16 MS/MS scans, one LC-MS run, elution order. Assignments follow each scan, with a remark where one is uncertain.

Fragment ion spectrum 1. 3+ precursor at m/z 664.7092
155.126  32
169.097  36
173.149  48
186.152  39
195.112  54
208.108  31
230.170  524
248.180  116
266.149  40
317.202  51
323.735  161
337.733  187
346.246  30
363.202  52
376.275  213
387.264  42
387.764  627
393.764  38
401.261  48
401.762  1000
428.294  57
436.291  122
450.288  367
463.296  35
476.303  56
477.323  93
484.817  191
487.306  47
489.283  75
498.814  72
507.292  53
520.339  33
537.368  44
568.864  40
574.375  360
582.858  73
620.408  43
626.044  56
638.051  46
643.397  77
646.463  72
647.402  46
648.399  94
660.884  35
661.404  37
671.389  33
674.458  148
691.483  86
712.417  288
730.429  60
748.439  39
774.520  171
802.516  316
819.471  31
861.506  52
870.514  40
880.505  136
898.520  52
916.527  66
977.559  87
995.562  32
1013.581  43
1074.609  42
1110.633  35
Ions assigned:
ion	m/z
y1 +K[TMT6plex]	376.275
y2 +T	477.323
y3 +P	574.375
b1 +[TMT6plex]-S	317.202
b2 +K[TMT6plex]	674.458
b2++	337.733
b3 +Q	802.516
b3++	401.762
b4++ +P	450.288
b5++ +P	498.814
b7++ +PA	582.858
y4-H3PO4	643.397
y5-H3PO4	730.429
y7-H3PO4	898.520
y8-H3PO4	995.562
b9-H3PO4++	660.884
a2	646.463
a3	774.520
internal PA	169.097
internal PP	195.112
internal PPA	266.149
internal PPPA	363.202
tag ion	230.170
Best hit: [TMT6plex]-SK[TMT6plex]QPPPASS[Phospho]PTK[TMT6plex]
Match confidence: possible, 50%
Not ruled out: [TMT6plex]-SK[TMT6plex]QPPPAS[Phospho]SPTK[TMT6plex] - possible, 45%

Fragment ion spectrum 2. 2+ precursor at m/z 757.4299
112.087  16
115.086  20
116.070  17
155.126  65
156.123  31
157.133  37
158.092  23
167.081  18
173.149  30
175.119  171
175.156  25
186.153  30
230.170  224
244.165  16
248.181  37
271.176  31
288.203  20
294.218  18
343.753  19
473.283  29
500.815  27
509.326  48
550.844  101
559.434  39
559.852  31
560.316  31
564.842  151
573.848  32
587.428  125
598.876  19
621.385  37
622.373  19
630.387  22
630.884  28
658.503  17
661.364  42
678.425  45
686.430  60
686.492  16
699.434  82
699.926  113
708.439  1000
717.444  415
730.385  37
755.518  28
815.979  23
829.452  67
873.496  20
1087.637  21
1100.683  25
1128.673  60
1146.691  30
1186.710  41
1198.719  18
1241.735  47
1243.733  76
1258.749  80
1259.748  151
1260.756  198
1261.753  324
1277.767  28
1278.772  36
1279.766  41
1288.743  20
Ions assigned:
ion	m/z
y1 +R	175.119
y2 +I	288.203
y4 +GQ	473.283
y5 +S	560.316
y6 +T	661.364
b1 +[TMT6plex]-K[TMT6plex]	587.428
b2 +V	686.492
y1-NH3	158.092
y2-NH3	271.176
y7-H3PO4	730.385
y8-H3PO4	829.452
b3-H3PO4	755.518
b6-H3PO4++	500.815
b7-H3PO4	1128.673
b7-H3PO4++	564.842
b8-H3PO4++	621.385
a1	559.434
a2	658.503
parent-H3PO4++	708.439
imm R-NH3	112.087
tag ion	230.170
Best hit: [TMT6plex]-K[TMT6plex]VS[Phospho]TSGQIR
Match confidence: confident, 98%
Theoretical neutral mass: 1512.8431 Da
Precursor error: +1.4 ppm
Explained intensity: 46%
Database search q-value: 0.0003

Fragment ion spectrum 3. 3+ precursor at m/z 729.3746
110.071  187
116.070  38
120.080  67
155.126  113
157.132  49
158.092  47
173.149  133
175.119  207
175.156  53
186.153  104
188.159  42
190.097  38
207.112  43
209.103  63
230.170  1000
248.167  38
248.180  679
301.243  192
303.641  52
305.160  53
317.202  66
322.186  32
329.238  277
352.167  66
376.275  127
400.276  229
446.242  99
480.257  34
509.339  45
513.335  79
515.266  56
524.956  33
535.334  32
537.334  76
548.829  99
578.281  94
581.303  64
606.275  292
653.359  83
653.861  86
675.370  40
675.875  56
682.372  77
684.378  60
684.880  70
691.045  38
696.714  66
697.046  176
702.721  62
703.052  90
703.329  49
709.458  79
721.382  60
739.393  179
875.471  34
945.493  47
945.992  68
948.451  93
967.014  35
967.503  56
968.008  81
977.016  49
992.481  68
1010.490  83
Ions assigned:
ion	m/z
y1 +R	175.119
y2 +F	322.186
y4 +AS	480.257
y5 +T	581.303
b1 +[TMT6plex]-V	329.238
b2 +A	400.276
b3 +H	537.334
b5 +SD	739.393
b6++ +K[TMT6plex]	548.829
y1-NH3	158.092
y2-NH3	305.160
y10-H3PO4	992.481
y11-H3PO4++	675.370
b5-H2O	721.382
a1	301.243
a3	509.339
parent-H3PO4+++	696.714
imm H	110.071
imm F	120.080
tag ion	230.170
y11-H3PO4++ isotope	675.875
Best hit: [TMT6plex]-VAHSDK[TMT6plex]PGSTS[Phospho]TASFR
Match confidence: possible, 40%
Not ruled out: [TMT6plex]-VAHSDK[TMT6plex]PGS[Phospho]TSTASFR - unlikely, 30%; [TMT6plex]-VAHSDK[TMT6plex]PGST[Phospho]STASFR - unlikely, 25%

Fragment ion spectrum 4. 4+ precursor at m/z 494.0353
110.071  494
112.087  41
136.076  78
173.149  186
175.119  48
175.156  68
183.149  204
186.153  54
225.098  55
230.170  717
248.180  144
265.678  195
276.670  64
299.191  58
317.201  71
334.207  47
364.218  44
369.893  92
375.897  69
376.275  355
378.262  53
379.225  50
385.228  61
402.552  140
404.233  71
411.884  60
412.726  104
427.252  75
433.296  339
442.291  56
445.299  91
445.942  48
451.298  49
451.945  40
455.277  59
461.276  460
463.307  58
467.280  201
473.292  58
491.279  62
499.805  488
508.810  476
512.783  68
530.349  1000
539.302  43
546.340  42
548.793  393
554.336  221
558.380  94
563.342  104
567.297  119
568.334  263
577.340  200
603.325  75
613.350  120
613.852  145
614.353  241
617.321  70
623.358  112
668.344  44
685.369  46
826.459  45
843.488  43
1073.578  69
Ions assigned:
ion	m/z
y1 +K[TMT6plex]	376.275
y2 +G	433.296
y3 +P	530.349
y3++	265.678
b3++ +[TMT6plex]-S[Phospho]VK[TMT6plex]	427.252
b4++ +Q	491.279
b5++ +D	548.793
b6++ +H	617.321
b6+++	411.884
b3-H3PO4++	378.262
b4-H3PO4++	442.291
b5-H3PO4++	499.805
b6-H3PO4++	568.334
imm H	110.071
tag ion	230.170
Best hit: [TMT6plex]-S[Phospho]VK[TMT6plex]QDHPLPGK[TMT6plex]
Match confidence: confident, 99%
Theoretical neutral mass: 1972.1115 Da
Precursor error: +0.3 ppm
Explained intensity: 47%
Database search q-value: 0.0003

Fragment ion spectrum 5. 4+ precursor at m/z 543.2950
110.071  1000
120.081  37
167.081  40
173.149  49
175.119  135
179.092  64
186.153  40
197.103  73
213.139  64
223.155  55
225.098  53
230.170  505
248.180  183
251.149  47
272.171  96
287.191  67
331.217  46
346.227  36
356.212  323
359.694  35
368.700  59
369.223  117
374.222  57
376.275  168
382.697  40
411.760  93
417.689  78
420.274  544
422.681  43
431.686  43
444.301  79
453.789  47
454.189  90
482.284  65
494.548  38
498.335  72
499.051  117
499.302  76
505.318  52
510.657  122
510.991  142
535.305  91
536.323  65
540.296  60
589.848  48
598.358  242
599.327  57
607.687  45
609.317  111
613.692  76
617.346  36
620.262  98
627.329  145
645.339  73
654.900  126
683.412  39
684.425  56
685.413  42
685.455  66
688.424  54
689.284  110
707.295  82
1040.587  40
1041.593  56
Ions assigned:
ion	m/z
y1 +K[TMT6plex]	376.275
y5++	420.274
y9++	598.358
y10++ +L	654.900
b1 +[TMT6plex]-G	287.191
b2 +S[Phospho]	454.189
b6++	431.686
y4-NH3	685.455
y5-NH3++	411.760
y9-NH3++	589.848
b2-H3PO4	356.212
b4-H3PO4	540.296
b4-H2O	620.262
b5-H3PO4	627.329
b5-H2O	707.295
b6-H3PO4++	382.697
b6-H2O++	422.681
internal SH-CO	197.103
internal HL-CO	223.155
internal SH	225.098
internal HL	251.149
imm H	110.071
tag ion	230.170
Best hit: [TMT6plex]-GS[Phospho]PSSHLLGADHGLRK[TMT6plex]
Match confidence: probable, 95%
Theoretical neutral mass: 2169.1461 Da
Precursor error: +2.2 ppm
Explained intensity: 58%

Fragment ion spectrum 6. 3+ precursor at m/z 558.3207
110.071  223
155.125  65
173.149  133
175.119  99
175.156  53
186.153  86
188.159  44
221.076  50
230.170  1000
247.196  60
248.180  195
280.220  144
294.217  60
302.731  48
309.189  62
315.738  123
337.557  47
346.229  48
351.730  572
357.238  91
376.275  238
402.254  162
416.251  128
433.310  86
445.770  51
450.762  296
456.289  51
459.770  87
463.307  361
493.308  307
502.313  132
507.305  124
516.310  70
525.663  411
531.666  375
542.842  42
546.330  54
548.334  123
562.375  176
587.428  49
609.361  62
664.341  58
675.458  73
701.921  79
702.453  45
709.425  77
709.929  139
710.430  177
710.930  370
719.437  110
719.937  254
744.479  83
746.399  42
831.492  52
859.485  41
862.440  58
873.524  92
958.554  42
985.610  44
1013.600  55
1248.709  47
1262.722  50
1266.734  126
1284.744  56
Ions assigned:
ion	m/z
y1 +K[TMT6plex]	376.275
y2 +S	463.307
y3 +V	562.375
y4 +L	675.458
b1 +[TMT6plex]-K[TMT6plex]	587.428
b1++	294.217
b2 +D	702.453
b2++	351.730
b3 +E	831.492
b3++	416.251
y5-H3PO4	744.479
y6-H3PO4	873.524
b4-H3PO4++	450.762
b5-H3PO4	1013.600
b5-H3PO4++	507.305
parent-H3PO4+++	525.663
tag ion	230.170
Best hit: [TMT6plex]-K[TMT6plex]DES[Phospho]LVSK[TMT6plex]
Match confidence: confident, 99%
Theoretical neutral mass: 1671.9417 Da
Precursor error: -0.8 ppm
Explained intensity: 44%

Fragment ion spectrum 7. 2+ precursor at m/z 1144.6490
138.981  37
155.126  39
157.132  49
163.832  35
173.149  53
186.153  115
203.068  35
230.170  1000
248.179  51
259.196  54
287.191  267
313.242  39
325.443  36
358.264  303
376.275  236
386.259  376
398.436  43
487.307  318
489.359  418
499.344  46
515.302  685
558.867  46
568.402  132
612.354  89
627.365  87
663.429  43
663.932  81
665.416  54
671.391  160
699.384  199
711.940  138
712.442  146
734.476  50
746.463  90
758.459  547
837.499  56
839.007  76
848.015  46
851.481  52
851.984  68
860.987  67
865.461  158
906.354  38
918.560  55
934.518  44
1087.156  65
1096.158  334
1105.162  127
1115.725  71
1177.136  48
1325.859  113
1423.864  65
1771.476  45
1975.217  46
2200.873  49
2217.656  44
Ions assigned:
ion	m/z
y1 +K[TMT6plex]	376.275
y2 +I	489.359
y5 +PGD	758.459
y6 +K[TMT6plex]	1115.725
y8 +PI	1325.859
y8++	663.429
b1 +[TMT6plex]-G	287.191
b2 +V	386.259
b3 +E	515.302
b4 +P	612.354
b5 +S	699.384
y10-H3PO4++	746.463
b7-H3PO4	865.461
b13-H3PO4++	851.481
a1	259.196
a2	358.264
a3	487.307
a5	671.391
internal PIK[TMT6plex]	568.402
internal K[TMT6plex]PGD	627.365
internal PIK[TMT6plex]PGD	837.499
tag ion	230.170
b13-H3PO4++ isotope	851.984
Best hit: [TMT6plex]-GVEPSPS[Phospho]PIK[TMT6plex]PGDIK[TMT6plex]
Match confidence: confident, 99%
Theoretical neutral mass: 2287.2797 Da
Precursor error: +1.6 ppm
Explained intensity: 71%
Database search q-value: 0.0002

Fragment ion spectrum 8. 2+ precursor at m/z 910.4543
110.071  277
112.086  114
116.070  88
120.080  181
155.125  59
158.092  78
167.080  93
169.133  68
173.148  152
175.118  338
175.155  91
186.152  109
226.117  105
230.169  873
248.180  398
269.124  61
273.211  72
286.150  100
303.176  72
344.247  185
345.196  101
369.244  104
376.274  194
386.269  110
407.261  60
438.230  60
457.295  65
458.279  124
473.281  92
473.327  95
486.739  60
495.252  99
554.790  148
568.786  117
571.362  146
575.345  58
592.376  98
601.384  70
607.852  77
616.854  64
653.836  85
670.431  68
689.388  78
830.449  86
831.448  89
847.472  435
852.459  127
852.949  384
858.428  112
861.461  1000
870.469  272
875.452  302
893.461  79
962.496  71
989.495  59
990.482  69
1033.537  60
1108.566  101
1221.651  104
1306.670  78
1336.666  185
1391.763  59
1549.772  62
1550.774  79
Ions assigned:
ion	m/z
y1 +R	175.118
y2 +Q	303.176
y4 +GI	473.281
y7 +NFI	847.472
y8 +D	962.496
y9 +A	1033.537
b1 +[TMT6plex]-R	386.269
y1-NH3	158.092
y2-NH3	286.150
y7-NH3	830.449
y12-H3PO4	1336.666
b4-H3PO4	689.388
b6-H3PO4	875.452
b6-H3PO4++	438.230
b7-H3PO4	989.495
b7-H3PO4++	495.252
b8-H3PO4++	568.786
b10-H3PO4	1306.670
b10-H3PO4++	653.836
a3	592.376
parent-H3PO4++	861.461
imm R-NH3	112.086
imm F	120.080
tag ion	230.169
y7-NH3 isotope	831.448
Best hit: [TMT6plex]-RSFS[Phospho]ADNFIGIQR
Match confidence: likely, 75%
Not ruled out: [TMT6plex]-RS[Phospho]FSADNFIGIQR - unlikely, 20%

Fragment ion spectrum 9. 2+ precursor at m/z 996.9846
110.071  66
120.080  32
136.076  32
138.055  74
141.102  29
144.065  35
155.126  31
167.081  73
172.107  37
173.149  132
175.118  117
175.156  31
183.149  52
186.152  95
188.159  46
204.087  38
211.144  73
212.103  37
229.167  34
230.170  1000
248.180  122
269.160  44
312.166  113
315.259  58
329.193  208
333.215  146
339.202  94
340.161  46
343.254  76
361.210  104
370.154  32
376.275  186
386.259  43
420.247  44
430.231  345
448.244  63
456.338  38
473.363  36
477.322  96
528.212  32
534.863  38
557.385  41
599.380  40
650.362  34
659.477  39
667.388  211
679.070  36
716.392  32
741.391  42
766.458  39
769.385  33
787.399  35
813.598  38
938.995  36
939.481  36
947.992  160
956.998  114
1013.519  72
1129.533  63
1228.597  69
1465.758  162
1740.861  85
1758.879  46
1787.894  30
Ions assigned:
ion	m/z
y1 +R	175.118
y3 +PG	329.193
y6 +PLQ	667.388
y7 +V	766.458
y9 +C[Carbamidomethyl]S	1013.519
y13	1465.758
b1 +[TMT6plex]-M	361.210
b2 +S[Phospho]	528.212
y3-NH3	312.166
y6-NH3	650.362
b2-H3PO4	430.231
b5-H3PO4	769.385
b8-H3PO4	1129.533
b9-H3PO4	1228.597
a1	333.215
parent-H3PO4++	947.992
internal PLQ	339.202
internal PNQ	340.161
tag ion	230.170
Best hit: [TMT6plex]-MS[Phospho]PNQLC[Carbamidomethyl]SVPLQPGR
Match confidence: confident, 99%
Theoretical neutral mass: 1991.9525 Da
Precursor error: +1.1 ppm
Explained intensity: 55%
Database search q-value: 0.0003

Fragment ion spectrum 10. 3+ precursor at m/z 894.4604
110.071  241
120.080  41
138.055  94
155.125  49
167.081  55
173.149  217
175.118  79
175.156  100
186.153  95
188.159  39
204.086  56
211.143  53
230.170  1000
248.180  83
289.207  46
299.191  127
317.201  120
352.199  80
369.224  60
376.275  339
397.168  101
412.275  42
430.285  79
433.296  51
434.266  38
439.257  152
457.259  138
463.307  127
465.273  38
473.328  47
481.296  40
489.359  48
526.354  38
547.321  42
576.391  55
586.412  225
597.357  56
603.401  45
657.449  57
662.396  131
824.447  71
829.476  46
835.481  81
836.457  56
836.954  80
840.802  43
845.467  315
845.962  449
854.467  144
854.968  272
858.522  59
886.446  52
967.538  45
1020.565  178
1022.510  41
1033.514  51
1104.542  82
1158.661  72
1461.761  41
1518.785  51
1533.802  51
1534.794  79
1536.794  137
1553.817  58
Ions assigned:
ion	m/z
y1 +K[TMT6plex]	376.275
y2 +L	489.359
y3 +N	603.401
y6 +PSA	858.522
b1 +[TMT6plex]-S[Phospho]	397.168
b7	1022.510
imm H	110.071
tag ion	230.170
Best hit: [TMT6plex]-S[Phospho]PTLSQVHS[Phospho]PLVTSPSANLK[TMT6plex]
Match confidence: unlikely, 20%
Not ruled out: [TMT6plex]-S[Phospho]PTLSQVHSPLVTS[Phospho]PSANLK[TMT6plex] - unlikely, 15%; [TMT6plex]-SPTLS[Phospho]QVHS[Phospho]PLVTSPSANLK[TMT6plex] - unlikely, 15%; [TMT6plex]-SPTLS[Phospho]QVHSPLVTS[Phospho]PSANLK[TMT6plex] - unlikely, 10%

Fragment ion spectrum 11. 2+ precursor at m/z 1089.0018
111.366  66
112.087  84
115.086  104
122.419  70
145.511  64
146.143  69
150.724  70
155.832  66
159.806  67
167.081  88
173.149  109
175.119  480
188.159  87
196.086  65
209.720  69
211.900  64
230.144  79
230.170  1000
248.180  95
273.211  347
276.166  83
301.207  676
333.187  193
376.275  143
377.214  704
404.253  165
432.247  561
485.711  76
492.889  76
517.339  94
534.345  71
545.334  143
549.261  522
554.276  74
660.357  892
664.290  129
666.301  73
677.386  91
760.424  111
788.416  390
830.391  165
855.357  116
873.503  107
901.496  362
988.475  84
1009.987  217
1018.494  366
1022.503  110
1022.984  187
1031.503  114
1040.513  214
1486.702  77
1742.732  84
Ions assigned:
ion	m/z
y1 +R	175.119
y2 +T	276.166
y3 +T	377.214
y5 +GD	549.261
y6 +D	664.290
b1 +[TMT6plex]-A	301.207
b2 +M	432.247
b3 +L	545.334
b4 +D	660.357
b5 +Q	788.416
b6 +L	901.496
a1	273.211
a2	404.253
a3	517.339
a5	760.424
a6	873.503
imm R-NH3	112.087
tag ion	230.170
Best hit: [TMT6plex]-AMLDQLMGTS[Phospho]RDGDTTR
Match confidence: possible, 55%
Not ruled out: [TMT6plex]-AMLDQLMGT[Phospho]SRDGDTTR - possible, 45%

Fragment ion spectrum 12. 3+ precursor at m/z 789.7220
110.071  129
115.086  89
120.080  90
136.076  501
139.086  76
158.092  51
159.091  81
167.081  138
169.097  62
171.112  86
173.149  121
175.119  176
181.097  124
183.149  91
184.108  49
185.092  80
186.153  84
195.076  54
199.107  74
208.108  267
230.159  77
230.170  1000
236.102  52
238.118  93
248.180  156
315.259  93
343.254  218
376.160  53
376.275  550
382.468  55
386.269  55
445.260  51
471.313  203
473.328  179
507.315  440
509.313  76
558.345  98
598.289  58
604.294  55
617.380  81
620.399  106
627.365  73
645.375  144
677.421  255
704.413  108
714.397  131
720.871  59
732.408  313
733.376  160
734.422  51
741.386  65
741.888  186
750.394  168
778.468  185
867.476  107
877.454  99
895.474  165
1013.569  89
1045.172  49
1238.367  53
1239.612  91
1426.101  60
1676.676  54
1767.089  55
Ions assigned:
ion	m/z
y1 +K[TMT6plex]	376.275
y2 +M	507.315
y3 +L	620.399
y4 +G	677.421
y5 +T	778.468
b1 +[TMT6plex]-L	343.254
b2 +Q	471.313
b3 +S	558.345
b4 +S	645.375
b5 +S	732.408
b6 +Y	895.474
b4-H2O	627.365
b5-H2O	714.397
b6-H2O	877.454
a1	315.259
a4	617.380
a5	704.413
a6	867.476
internal GL	171.112
internal PT-H2O	181.097
internal PT	199.107
imm Y	136.076
tag ion	230.170
Best hit: [TMT6plex]-LQSSSYLDDSS[Phospho]PTGLMK[TMT6plex]
Match confidence: likely, 70%
Not ruled out: [TMT6plex]-LQSSSYLDDS[Phospho]SPTGLMK[TMT6plex] - unlikely, 30%

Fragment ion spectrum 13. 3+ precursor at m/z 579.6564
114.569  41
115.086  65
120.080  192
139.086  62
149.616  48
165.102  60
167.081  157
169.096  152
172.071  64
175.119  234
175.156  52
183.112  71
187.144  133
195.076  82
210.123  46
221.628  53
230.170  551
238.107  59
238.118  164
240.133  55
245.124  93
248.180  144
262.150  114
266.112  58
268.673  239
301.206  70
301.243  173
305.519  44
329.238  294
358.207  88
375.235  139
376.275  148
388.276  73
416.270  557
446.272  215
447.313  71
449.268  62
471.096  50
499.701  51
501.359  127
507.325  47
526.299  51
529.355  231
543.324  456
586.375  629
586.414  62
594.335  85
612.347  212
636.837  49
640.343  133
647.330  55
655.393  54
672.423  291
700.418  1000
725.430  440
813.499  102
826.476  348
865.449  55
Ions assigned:
ion	m/z
y1 +R	175.119
y2 +S	262.150
y3 +I	375.235
y4 +A	446.272
y5 +P	543.324
b1 +[TMT6plex]-V	329.238
b2 +S	416.270
b3 +I	529.355
b4 +G	586.375
b5 +N	700.418
b6 +I	813.499
y2-NH3	245.124
y3-NH3	358.207
y5-NH3	526.299
y6-H3PO4	612.347
y7-H3PO4	725.430
y8-H3PO4	826.476
a1	301.243
a2	388.276
a3	501.359
a5	672.423
internal PA	169.096
internal GN	172.071
tag ion	230.170
Best hit: [TMT6plex]-VSIGNITLS[Phospho]PAISR
Match confidence: confident, 99%
Theoretical neutral mass: 1735.9436 Da
Precursor error: +2.1 ppm
Explained intensity: 70%

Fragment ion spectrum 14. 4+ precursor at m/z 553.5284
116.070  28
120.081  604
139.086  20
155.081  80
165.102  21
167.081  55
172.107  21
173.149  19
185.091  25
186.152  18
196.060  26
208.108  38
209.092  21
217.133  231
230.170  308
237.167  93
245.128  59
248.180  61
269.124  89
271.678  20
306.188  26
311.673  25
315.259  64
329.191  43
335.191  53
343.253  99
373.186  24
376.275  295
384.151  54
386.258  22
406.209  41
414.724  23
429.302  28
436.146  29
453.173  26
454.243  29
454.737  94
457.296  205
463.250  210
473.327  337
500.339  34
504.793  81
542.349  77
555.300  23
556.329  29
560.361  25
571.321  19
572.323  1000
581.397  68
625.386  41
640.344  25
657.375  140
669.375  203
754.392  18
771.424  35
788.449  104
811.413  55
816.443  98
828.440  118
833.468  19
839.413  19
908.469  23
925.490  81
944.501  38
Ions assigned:
ion	m/z
y1 +K[TMT6plex]	376.275
y2 +P	473.327
y2++	237.167
b1 +[TMT6plex]-L	343.253
b2 +N	457.296
b3 +D	572.323
b4 +P	669.375
b5 +F	816.443
b6 +Q	944.501
y3-H3PO4	542.349
y3-H3PO4++	271.678
y4-H3PO4	657.375
y4-H3PO4++	329.191
y5-H3PO4	771.424
y6-H3PO4	828.440
y6-H3PO4++	414.724
y7-H3PO4	925.490
y7-H3PO4++	463.250
b3-NH3	555.300
a1	315.259
a2	429.302
a5	788.449
internal PG	155.081
internal PF-CO	217.133
internal PF	245.128
internal PGN	269.124
internal PFQ	373.186
internal PGND	384.151
imm F	120.081
tag ion	230.170
Best hit: [TMT6plex]-LNDPFQPFPGNDS[Phospho]PK[TMT6plex]
Match confidence: confident, 99%
Theoretical neutral mass: 2210.0815 Da
Precursor error: +1.4 ppm
Explained intensity: 81%
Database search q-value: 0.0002

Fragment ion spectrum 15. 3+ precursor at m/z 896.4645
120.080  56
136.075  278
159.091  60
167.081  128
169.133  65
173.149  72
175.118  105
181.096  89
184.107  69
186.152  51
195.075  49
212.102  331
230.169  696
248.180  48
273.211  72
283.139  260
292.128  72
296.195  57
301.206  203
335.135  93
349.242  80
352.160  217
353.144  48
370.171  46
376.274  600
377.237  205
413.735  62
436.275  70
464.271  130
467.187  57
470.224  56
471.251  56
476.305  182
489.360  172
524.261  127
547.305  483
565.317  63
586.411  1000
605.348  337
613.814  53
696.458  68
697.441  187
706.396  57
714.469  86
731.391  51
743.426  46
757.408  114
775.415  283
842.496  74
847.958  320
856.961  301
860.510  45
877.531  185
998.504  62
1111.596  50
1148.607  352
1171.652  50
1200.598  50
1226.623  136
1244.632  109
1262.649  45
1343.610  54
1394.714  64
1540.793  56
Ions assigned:
ion	m/z
y1 +K[TMT6plex]	376.274
y2 +L	489.360
y3 +P	586.411
y4 +Q	714.469
y5 +Y	877.531
b1 +[TMT6plex]-F	377.237
b2 +V	476.305
b3 +E	605.348
b4 +T	706.396
y4-H2O	696.458
y4-NH3	697.441
y5-NH3	860.510
b5-H3PO4	775.415
b10-H3PO4	1244.632
a1	349.242
internal PNA	283.139
internal PNAS	370.171
internal PSGLD	470.224
imm F	120.080
imm Y	136.075
tag ion	230.169
Best hit: [TMT6plex]-FVETS[Phospho]PSGLDPNASVYQPLK[TMT6plex]
Match confidence: probable, 90%
Not ruled out: [TMT6plex]-FVETSPS[Phospho]GLDPNASVYQPLK[TMT6plex] - unlikely, 5%
Theoretical neutral mass: 2686.3661 Da
Precursor error: +2.1 ppm
Explained intensity: 51%

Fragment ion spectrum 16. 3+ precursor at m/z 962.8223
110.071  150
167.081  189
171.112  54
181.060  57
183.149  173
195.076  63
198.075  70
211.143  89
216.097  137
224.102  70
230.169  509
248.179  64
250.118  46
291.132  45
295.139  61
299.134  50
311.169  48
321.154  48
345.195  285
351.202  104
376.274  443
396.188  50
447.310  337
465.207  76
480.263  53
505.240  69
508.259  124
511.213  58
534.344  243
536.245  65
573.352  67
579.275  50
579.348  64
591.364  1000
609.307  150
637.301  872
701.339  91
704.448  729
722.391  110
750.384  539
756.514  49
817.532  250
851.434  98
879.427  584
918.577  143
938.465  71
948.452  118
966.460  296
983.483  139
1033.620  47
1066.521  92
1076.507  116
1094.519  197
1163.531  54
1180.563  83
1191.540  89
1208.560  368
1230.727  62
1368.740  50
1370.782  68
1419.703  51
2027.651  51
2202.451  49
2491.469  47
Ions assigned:
ion	m/z
y1 +K[TMT6plex]	376.274
y2 +A	447.310
y3 +S	534.344
y4 +G	591.364
y5 +L	704.448
y6 +L	817.532
y7 +T	918.577
y10 +PTN	1230.727
b1 +[TMT6plex]-D	345.195
b2 +Y	508.259
b3 +E	637.301
b4 +I	750.384
b5 +E	879.427
b6 +S	966.460
b7 +Q	1094.519
b8 +N	1208.560
y4-H2O	573.352
y12-H3PO4	1370.782
b6-H2O	948.452
b7-H2O	1076.507
b8-NH3	1191.540
a2	480.263
a3	609.307
a4	722.391
a5	851.434
a6	938.465
a7	1066.521
a8	1180.563
internal LG	171.112
internal PL-CO	183.149
internal PL	211.143
internal SQ	216.097
tag ion	230.169
Best hit: [TMT6plex]-DYEIESQNPLAS[Phospho]PTNTLLGSAK[TMT6plex]
Match confidence: confident, 98%
Theoretical neutral mass: 2885.4465 Da
Precursor error: -0.5 ppm
Explained intensity: 80%
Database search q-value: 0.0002

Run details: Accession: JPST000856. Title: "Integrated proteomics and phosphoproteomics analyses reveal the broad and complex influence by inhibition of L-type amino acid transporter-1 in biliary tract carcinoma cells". Source organism: Homo sapiens. Conditions of this sample: strain: HuCCT1; material: biliary tract cancer cells; extract: IMAC phosphopeptide enrichment. enzyme=trypsin. The instrument used was Q Exactive.